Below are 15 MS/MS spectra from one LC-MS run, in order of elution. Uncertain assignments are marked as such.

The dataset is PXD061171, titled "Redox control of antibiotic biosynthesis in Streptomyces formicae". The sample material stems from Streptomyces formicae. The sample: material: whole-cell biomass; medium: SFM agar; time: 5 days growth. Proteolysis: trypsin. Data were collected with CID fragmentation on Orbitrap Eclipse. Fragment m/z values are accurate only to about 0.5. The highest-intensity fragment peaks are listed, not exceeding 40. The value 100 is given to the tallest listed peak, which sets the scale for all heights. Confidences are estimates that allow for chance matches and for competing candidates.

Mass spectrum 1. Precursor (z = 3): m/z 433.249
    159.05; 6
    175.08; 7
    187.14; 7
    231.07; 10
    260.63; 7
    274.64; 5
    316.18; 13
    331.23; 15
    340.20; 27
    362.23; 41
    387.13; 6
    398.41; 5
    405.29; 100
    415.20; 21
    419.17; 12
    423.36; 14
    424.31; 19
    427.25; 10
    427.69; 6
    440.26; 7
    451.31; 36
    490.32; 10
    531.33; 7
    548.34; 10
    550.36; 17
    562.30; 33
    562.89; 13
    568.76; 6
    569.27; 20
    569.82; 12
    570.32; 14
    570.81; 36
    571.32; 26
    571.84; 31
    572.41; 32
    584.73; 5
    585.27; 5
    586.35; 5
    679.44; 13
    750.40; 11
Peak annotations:
562.30,b7++
419.17,y3
750.40,y6
427.25,prec-H2O+++
231.07,b1++
490.32,y4
548.34,b2
531.33,b2-NH3
175.08,y1
440.26,b5++
274.64,b2++
Sequences that fit: {"[TMTpro]-RSPYAPFR": 0.90}
Matched intensity: 18% | Cleavages seen: 5 of 7 | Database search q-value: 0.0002 | Source protein: DNA topoisomerase 1 (topA, A0ABY3WE57) | Measured neutral mass: 1296.725 Da

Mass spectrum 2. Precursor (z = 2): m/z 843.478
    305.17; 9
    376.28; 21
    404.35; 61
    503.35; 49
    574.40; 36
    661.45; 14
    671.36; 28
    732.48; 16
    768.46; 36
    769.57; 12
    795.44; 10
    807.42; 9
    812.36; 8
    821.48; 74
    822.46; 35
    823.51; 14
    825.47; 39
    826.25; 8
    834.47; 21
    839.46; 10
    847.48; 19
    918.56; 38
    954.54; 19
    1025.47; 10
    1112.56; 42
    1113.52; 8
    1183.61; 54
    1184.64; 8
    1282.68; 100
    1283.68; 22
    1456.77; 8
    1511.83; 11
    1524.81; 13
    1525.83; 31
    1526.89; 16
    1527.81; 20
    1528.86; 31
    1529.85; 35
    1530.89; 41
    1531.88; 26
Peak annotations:
1282.68,y14
404.35,b1
1183.61,y13
503.35,b2
1112.56,y12
918.56,b7
574.40,b3
768.46,y8
671.36,y7
1283.68,y14 13C
834.47,prec-H2O++
376.28,a1
847.48,b6
954.54,y10
732.48,b5
661.45,b4
769.57,y8 13C
1511.83,b14
1025.47,y11
839.46,y9
1184.64,y13 13C
1113.52,y12 13C
Sequences that fit: {"[TMTpro]-VVASADAPGTGPIAR": 0.99}
Matched intensity: 60% | Cleavages seen: 9 of 14 | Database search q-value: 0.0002 | Source protein: Phosphodiester glycosidase domain-containing protein (KY5_0768, A0A291Q2S0) | Measured neutral mass: 1684.941 Da

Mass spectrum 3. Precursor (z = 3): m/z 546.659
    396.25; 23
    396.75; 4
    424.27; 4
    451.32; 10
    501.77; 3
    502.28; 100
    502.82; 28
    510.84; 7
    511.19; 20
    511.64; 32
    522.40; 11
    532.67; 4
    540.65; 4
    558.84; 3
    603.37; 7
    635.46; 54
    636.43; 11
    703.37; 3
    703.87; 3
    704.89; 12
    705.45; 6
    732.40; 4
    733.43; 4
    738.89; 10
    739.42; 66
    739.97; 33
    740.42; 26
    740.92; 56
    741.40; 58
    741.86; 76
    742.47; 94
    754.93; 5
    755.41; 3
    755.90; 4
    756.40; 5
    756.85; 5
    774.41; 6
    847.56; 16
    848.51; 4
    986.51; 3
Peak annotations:
502.28,b6++ or y6++
635.46,y3
396.25,b4++
847.56,y5
522.40,y2
636.43,y3 13C
451.32,y1
774.41,b4-NH3
424.27,y5++
848.51,y5 13C
558.84,b7++
Sequences that fit: {"[TMTpro]-GWSRPDLAK[TMTpro]": 0.99}
Matched intensity: 29% | Cleavages seen: 4 of 8 | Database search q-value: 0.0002 | Source protein: Putative dipeptidase (KY5_3220c, A0A291Q9J8) | Measured neutral mass: 1636.955 Da

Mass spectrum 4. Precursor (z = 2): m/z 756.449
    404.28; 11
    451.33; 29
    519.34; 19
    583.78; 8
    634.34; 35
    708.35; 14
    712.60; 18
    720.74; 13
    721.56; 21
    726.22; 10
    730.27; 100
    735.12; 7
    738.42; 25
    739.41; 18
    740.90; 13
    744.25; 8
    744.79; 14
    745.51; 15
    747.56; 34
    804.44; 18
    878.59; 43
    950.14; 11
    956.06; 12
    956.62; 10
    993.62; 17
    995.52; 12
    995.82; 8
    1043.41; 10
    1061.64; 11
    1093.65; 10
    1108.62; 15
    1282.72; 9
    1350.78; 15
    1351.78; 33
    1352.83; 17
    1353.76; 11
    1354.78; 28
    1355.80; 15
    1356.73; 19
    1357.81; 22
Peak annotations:
878.59,y6
634.34,b3
747.56,prec-H2O++
451.33,y1
519.34,b2
804.44,b5
993.62,y7
1108.62,y8
708.35,y4
1061.64,b8
404.28,b1
Sequences that fit: {"[TMTpro]-VDDGLGSIK[TMTpro]": 0.99}
Matched intensity: 32% | Cleavages seen: 5 of 8 | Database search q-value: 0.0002 | Source protein: Cell envelope-associated transcriptional attenuator LytR-CpsA-Psr (KY5_3209, A0A291Q9Q4) | Measured neutral mass: 1510.883 Da

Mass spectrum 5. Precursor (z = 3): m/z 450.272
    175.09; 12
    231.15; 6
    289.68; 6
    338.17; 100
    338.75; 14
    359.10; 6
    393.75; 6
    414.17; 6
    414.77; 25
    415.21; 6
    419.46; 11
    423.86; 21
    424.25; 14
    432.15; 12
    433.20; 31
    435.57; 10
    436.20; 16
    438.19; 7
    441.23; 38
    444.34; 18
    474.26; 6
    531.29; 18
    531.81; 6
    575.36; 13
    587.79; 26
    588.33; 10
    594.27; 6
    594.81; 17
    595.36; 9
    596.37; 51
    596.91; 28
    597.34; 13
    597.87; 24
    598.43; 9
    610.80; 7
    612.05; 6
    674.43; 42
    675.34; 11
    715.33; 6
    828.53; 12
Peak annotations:
338.17,y5++ or b3++
674.43,y5
433.20,a1
587.79,b7++
444.34,prec-H2O+++
531.29,b6++
575.36,y4
175.09,y1
438.19,b5++
474.26,y3
231.15,b1++
Sequences that fit: {"[TMTpro]-RVDVTWLR": 0.99}
Matched intensity: 41% | Cleavages seen: 6 of 7 | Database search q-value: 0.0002 | Source protein: TesB-like acyl-CoA thioesterase 5 (KY5_6742c, A0A291QIY5) | Measured neutral mass: 1347.794 Da

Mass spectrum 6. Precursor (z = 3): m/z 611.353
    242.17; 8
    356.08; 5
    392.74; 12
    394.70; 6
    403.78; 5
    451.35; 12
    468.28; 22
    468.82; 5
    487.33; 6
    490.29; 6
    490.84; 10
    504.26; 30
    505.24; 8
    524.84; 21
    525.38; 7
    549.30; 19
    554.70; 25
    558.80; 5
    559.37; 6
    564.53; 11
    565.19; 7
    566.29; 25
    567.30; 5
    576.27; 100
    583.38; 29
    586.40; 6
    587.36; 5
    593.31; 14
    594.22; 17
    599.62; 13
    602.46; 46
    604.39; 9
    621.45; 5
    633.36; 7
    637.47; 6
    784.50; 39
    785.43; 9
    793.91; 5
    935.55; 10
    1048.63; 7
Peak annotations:
784.50,y8
468.28,b6++
524.84,b7++
392.74,y8++
564.53,b8-H2O++
935.55,b6
785.43,y8 13C
1048.63,b7
793.91,b13++
Sequences that fit: {"[TMTpro]-TVTTVELPEAGLAAR": 0.90}
Matched intensity: 23% | Cleavages seen: 3 of 14 | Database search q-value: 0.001 | Source protein: Uncharacterized protein (KY5_4692c, A0A291QD45) | Measured neutral mass: 1831.037 Da

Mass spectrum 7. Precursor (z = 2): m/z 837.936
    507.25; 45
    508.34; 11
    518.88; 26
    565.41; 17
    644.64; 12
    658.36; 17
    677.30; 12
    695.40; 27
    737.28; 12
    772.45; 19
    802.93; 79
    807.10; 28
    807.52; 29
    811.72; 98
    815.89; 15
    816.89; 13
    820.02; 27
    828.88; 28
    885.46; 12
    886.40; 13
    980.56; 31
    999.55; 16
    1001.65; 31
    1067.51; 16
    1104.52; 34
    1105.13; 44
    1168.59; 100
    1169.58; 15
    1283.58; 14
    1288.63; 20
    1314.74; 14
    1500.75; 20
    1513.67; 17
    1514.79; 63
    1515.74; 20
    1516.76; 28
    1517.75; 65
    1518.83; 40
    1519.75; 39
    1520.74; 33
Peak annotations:
1168.59,y10
507.25,b2
980.56,y8
828.88,prec-H2O++
695.40,b4
1500.75,b11
1288.63,b9
1067.51,y9
1169.58,y10 13C
1283.58,y11
677.30,b4-H2O
508.34,b2 13C
Sequences that fit: {"[TMTpro]-SDTSPYGFELVR": 0.99}
Matched intensity: 28% | Cleavages seen: 6 of 11 | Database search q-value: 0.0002 | Source protein: Putative cellulose-binding protein (KY5_5514c, A0A291QFZ4) | Measured neutral mass: 1673.857 Da

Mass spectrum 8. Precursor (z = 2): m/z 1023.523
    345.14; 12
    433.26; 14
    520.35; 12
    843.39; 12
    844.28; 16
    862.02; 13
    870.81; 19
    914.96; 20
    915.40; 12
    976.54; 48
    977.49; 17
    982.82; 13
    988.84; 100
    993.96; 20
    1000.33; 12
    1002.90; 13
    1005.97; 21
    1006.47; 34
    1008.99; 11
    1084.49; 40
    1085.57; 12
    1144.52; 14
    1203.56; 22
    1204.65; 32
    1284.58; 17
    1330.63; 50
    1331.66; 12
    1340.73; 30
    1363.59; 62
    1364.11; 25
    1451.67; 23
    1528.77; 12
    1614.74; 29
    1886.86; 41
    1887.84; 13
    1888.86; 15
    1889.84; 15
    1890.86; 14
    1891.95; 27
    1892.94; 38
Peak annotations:
1203.56,y12
1144.52,b7
433.26,b1
843.39,b4
Sequences that fit: {"[TMTpro]-QYC[Carbamidomethyl]SPGFNLGVGSLSR": 0.60, "anything else": 0.40}
Measured neutral mass: 2045.031 Da

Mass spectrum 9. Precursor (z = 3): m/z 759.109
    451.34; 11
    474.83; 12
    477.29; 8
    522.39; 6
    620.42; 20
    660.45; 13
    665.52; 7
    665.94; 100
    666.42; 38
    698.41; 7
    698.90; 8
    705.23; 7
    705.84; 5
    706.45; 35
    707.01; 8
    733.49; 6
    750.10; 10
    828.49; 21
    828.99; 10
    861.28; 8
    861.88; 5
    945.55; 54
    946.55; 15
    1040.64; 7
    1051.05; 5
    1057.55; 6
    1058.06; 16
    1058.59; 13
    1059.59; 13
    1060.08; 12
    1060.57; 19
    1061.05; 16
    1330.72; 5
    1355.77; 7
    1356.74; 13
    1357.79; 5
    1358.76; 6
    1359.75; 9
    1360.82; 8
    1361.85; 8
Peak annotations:
665.94,y9++
945.55,b6
828.49,y12++
620.42,b3
946.55,b6 13C
474.83,y5++
477.29,a2
733.49,b4
1051.05,b14++
1330.72,y9
Sequences that fit: {"[TMTpro]-TVDLPDPIGDEVIK[TMTpro]R": 0.90}
Matched intensity: 42% | Cleavages seen: 5 of 14 | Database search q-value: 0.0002 | Source protein: Multimodular transpeptidase-transglycosylase (KY5_5163, A0A291QEN7) | Measured neutral mass: 2274.305 Da

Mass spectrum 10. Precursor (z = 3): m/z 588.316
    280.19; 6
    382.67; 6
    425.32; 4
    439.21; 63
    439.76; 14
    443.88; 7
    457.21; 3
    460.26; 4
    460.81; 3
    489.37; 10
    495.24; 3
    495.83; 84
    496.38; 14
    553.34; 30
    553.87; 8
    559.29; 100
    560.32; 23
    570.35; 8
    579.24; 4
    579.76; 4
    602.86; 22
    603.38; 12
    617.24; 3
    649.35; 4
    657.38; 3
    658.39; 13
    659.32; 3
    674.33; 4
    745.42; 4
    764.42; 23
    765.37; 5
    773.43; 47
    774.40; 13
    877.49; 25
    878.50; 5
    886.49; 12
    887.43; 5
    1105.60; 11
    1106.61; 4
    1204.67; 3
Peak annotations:
559.29,y5
495.83,b6++
439.21,b5++
773.43,y7
553.34,b7++
877.49,b5
764.42,b4
560.32,y5 13C
602.86,b8++
774.40,y7 13C
658.39,y6
886.49,y8
1105.60,b7
489.37,b2
443.88,y8++
280.19,y5++
765.37,b4 13C
878.50,b5 13C
887.43,y8 13C
1106.61,b7 13C
649.35,b3
1204.67,b8
659.32,y6 13C
Sequences that fit: {"[TMTpro]-AIC[Carbamidomethyl]DLLDVPATDR": 0.99}
Matched intensity: 84% | Cleavages seen: 7 of 12 | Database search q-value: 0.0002 | Source protein: Putative cytochrome P450 hydroxylase (KY5_0913, A0A291Q2F7) | Measured neutral mass: 1761.926 Da

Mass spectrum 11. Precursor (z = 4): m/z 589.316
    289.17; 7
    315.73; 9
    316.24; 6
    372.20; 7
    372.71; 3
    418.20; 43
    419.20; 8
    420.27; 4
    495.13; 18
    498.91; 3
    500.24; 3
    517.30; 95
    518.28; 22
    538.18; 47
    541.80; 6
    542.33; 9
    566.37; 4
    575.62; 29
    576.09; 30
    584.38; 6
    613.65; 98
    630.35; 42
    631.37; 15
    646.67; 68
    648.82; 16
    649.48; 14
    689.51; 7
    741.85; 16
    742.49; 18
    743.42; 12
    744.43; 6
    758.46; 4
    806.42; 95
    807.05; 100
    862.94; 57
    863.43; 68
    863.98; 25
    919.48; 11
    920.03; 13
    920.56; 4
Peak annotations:
613.65,b8++
517.30,y4
806.42,b11++
646.67,y16+++
863.43,b12++
418.20,y3
630.35,y5
518.28,y4 13C
741.85,b10++
648.82,b9++
631.37,y5 13C
743.42,y6
919.48,b13++
315.73,y5++
419.20,y3 13C
372.20,y6++
289.17,y2
744.43,y6 13C
500.24,y4-NH3
Sequences that fit: {"[TMTpro]-LIENAHNEAWEILVENR": 0.99}
Matched intensity: 61% | Cleavages seen: 9 of 16 | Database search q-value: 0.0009 | Source protein: ATP-dependent zinc metalloprotease FtsH (ftsH, A0A291QCN8) | Measured neutral mass: 2353.235 Da

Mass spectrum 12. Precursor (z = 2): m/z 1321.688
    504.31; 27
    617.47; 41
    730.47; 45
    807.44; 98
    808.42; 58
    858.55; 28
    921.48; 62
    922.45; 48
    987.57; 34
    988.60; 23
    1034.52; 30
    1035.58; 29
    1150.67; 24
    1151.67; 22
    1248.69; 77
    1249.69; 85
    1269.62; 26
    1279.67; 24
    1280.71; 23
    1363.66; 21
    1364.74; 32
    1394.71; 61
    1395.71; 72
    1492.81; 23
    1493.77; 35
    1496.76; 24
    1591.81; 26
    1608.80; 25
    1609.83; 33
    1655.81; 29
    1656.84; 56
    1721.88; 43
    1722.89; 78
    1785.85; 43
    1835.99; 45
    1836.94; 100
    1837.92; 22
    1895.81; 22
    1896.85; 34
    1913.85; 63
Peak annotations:
807.44,y7
1248.69,y11
921.48,y8
1394.71,b9
808.42,y7 13C
730.47,b4
1835.99,b13
1721.88,b12
617.47,b3
987.57,b6
1034.52,y9
1655.81,y14
858.55,b5
504.31,b2
1591.81,b11-NH3
1608.80,b11
1279.67,b8
1150.67,b7
988.60,b6 13C
1280.71,b8 13C
1492.81,y13
1895.81,y16-NH3
1151.67,b7 13C
1363.66,y12
Sequences that fit: {"[TMTpro]-AQLIQEYEDTLLNPYTAAER": 0.99}
Matched intensity: 54% | Cleavages seen: 11 of 19 | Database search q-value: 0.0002 | Source protein: Acetyl-coenzyme A carboxyl transferase alpha chain (KY5_5062c, A0A291QE44) | Measured neutral mass: 2641.361 Da

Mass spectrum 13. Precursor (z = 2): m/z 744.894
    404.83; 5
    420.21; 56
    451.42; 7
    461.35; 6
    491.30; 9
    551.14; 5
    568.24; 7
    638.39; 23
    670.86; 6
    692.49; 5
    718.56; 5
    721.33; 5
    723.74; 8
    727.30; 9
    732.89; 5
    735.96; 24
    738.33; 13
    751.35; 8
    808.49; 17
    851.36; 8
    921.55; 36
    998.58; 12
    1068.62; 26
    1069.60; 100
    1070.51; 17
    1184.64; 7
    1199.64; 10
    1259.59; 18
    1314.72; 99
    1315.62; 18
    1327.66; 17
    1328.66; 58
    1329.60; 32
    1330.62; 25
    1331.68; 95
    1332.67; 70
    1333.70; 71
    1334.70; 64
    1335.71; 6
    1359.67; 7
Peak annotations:
1069.60,y9
1314.72,b9
420.21,b1
921.55,b6
1068.62,b7
735.96,prec-H2O++
638.39,b3
1315.62,b9 13C
808.49,b5
1070.51,y9 13C
738.33,y6
998.58,y8
1199.64,b8
491.30,b2
751.35,b4
851.36,y7
568.24,y4
721.33,y6-NH3
551.14,y4-NH3
Sequences that fit: {"[TMTpro]-DAFLGLFMDR": 0.99}
Matched intensity: 48% | Cleavages seen: 9 of 9 | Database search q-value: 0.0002 | Source protein: 5-carboxymethyl-2-hydroxymuconate semialdehyde dehydrogenase (KY5_2590c, A0A291Q7U1) | Measured neutral mass: 1487.773 Da

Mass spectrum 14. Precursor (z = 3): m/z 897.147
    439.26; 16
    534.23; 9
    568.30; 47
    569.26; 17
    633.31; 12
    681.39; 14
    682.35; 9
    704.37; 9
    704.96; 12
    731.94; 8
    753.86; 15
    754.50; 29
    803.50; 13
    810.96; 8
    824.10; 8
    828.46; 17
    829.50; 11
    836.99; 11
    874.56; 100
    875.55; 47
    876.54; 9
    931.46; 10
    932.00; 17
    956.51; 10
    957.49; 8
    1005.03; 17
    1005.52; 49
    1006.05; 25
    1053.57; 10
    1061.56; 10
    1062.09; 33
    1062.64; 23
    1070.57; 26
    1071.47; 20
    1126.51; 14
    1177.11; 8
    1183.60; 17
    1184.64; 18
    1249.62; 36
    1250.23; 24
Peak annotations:
874.56,b6
1005.52,b16++
875.55,b6 13C
568.30,y4
1249.62,b20-H2O++ or b20-NH3++
1070.57,y8
1071.47,y8 13C
932.00,b15++
1183.60,y9
828.46,y6
569.26,y4 13C
439.26,y3
753.86,b12++
681.39,y5
803.50,b5
829.50,y6 13C
1061.56,b17++
956.51,y7
1053.57,y8-NH3
704.37,b11++
1177.11,b19++
957.49,y7 13C
Sequences that fit: {"[TMTpro]-GLNITAPGSEYVINQFIETYR": 0.90}
Matched intensity: 65% | Cleavages seen: 11 of 20 | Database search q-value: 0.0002 | Source protein: Long-chain-fatty-acid--CoA ligase (KY5_0297c, A0A291Q1D9) | Measured neutral mass: 2688.419 Da

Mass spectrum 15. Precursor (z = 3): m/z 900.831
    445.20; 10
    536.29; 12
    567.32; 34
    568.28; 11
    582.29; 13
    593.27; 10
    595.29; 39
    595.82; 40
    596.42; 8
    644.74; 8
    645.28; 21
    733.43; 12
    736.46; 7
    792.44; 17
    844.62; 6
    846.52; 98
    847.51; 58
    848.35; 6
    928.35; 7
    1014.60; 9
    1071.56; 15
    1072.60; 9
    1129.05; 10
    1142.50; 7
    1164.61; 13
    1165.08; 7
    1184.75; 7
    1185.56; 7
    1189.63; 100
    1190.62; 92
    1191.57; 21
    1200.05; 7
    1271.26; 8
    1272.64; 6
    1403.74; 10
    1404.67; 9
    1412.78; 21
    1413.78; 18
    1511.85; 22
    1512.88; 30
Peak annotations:
1189.63,y11
846.52,b4
1190.62,y11 13C
847.51,b4 13C
595.29,y11++
1511.85,b11
1412.78,b10
645.28,y12++
1413.78,b10 13C
792.44,y7
1071.56,b7
1164.61,b19++
582.29,y5
536.29,b7++
733.43,b3
1403.74,y13
1129.05,b18++
445.20,y4
1014.60,b6
1072.60,b7 13C
1404.67,y13 13C
1200.05,b20++
1184.75,b8
1142.50,y21++
928.35,y18++
Sequences that fit: {"[TMTpro]-LWEIPAGLLDVPGENPLHAAQR": 0.99}
Matched intensity: 75% | Cleavages seen: 14 of 21 | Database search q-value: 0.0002 | Source protein: ADP-ribose pyrophosphatase (KY5_1675c, A0A291Q5C9) | Measured neutral mass: 2699.471 Da